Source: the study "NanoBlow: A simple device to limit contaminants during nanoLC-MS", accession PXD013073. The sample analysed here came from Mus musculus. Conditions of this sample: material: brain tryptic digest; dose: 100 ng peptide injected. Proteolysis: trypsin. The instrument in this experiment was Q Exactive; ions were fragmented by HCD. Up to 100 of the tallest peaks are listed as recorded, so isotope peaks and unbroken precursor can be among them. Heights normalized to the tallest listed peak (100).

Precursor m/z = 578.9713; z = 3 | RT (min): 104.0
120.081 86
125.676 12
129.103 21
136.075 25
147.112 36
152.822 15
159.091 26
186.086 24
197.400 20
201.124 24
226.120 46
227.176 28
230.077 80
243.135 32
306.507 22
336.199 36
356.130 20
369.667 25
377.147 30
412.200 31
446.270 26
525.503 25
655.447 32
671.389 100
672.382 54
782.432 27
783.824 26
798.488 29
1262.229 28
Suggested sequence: DNFFIELGQPQWLK (confidence 0.90)
Calculated monoisotopic mass: 1733.8777 Da
Precursor mass error: +8.3 ppm
Bond coverage: 5 of 13
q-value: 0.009
Observed mass: 1733.892 Da
Residues the ladder does not order: D1-N2, F4-Q9, P10-Q11, W12-L13
Explained peaks: y5 at 671.39 | imm F at 120.08 | b2 at 230.08 | int. QP at 226.12 | y1 at 147.11 | y5^2 at 336.20 | int. IE at 243.14 | int. PQW at 412.20 | b3 at 377.15 | y6-NH3 at 782.43 | imm W at 159.09 | y3 at 446.27 | int. GQ at 186.09 | y1-H2O at 129.10